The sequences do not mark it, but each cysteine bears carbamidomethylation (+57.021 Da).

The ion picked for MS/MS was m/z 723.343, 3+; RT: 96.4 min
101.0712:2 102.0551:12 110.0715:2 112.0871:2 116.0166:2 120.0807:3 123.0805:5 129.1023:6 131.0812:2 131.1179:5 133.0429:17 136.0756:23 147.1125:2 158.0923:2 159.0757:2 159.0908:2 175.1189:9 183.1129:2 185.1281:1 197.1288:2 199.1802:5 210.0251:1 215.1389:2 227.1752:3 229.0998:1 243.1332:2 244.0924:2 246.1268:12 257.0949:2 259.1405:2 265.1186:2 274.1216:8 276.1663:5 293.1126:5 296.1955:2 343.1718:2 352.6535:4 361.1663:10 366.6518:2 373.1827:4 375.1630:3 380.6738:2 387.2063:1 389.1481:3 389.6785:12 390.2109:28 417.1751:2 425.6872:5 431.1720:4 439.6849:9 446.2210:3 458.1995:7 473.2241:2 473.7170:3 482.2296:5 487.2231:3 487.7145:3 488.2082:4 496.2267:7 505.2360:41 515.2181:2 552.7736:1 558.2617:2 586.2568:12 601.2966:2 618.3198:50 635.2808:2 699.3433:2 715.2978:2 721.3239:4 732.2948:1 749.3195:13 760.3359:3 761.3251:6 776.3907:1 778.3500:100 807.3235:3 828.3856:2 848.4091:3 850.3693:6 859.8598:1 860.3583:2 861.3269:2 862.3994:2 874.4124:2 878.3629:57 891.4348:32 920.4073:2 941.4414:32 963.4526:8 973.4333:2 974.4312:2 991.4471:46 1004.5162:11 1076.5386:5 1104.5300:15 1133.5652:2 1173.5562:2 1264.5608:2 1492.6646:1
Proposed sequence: [+43.0058]-NKADRDQYELLCLDNTR isolated at M+1 - likely or [+43.0058]-N[+0.9840]KADRDQYELLCLDNTR - long shot
The extra dalton could be deamidation or an isotope peak.
Protein match: Serotransferrin (TF, P02787); Neutral mass: 2167.007 Da (M+1 peak)
What each peak is (top candidate): 175.1189 [y1] | 276.1663 [y2] | 390.2109 [y3] | 505.2360 [y4] | 618.3198 [y5] | 778.3500 [y6] | 389.6785 [y6^2+] | 891.4348 [y7] | 446.2210 [y7^2+] | 1004.5162 [y8] | 1133.5652 [y9] | 848.4091 [y13^2+] | 941.4414 [y15^2+] | 158.0923 [y1-NH3] | 259.1405 [y2-NH3] | 373.1827 [y3-NH3] | 487.2231 [y4-H2O] | 488.2082 [y4-NH3] | 601.2966 [y5-NH3] | 760.3359 [y6-H2O] | 761.3251 [y6-NH3] | 380.6738 [y6-H2O^2+] | 874.4124 [y7-NH3] | 199.1802 [int. LL-CO] | 215.1389 [int. EL-CO] | 227.1752 [int. LL] | 243.1332 [int. EL] | 244.0924 [int. DQ] | 246.1268 [int. LC-CO] | 265.1186 [int. YE-CO] | 274.1216 [int. LC] | 293.1126 [int. YE] | 343.1718 [int. ADR] | 387.2063 [int. LLC] | 389.1481 [int. CLD] | 458.1995 [int. ADRD] | 515.2181 [int. DRDQ] | 101.0712 [Imm-Q] | 102.0551 [Imm-E] | 112.0871 [Imm-R-NH3] | 133.0429 [Imm-C(cam)] | 136.0756 [Imm-Y]

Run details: The sample originates from Homo sapiens. Fragmentation used: HCD.